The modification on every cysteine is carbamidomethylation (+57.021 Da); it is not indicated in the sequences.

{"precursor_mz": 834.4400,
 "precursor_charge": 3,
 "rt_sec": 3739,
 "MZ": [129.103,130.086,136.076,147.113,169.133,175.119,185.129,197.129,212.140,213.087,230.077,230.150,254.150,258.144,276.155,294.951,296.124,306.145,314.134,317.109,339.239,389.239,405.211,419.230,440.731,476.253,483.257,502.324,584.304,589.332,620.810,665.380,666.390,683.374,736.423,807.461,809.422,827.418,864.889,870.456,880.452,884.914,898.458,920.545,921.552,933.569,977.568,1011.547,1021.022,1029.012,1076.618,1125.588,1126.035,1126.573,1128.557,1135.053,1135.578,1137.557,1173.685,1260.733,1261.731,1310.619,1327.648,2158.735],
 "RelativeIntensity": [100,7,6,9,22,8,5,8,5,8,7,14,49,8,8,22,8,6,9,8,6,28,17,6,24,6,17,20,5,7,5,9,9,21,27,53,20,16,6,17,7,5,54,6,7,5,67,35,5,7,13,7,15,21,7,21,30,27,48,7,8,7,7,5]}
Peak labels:
147.113,y1
276.155,y2
389.239,y3
502.324,y4
665.380,y5
736.423,y6
807.461,y7
920.545,y8
977.568,y9
1173.685,y11
1126.573,b11
129.103,y1-H2O
130.086,y1-NH3
258.144,y2-H2O
254.150,b2-H2O
1310.619,b13-H2O
296.124,int. PDT-H2O
306.145,int. AAY
314.134,int. PDT
317.109,int. NDS
419.230,int. LAAY
136.076,imm Y
921.552,y8+i
Leading candidate: [Acetyl]-TKPDTVGSALNDSPVGLAAYILEK (0.99)
Modified residues: acetylation on the N-terminus
Formula: C111H181N27O38
Protein match: Epoxide hydrolase 1 (EPHX1, P07099)
Location: 305-328
Organism: Homo sapiens

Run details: Taxon: Homo sapiens. Fragment ions were generated by HCD.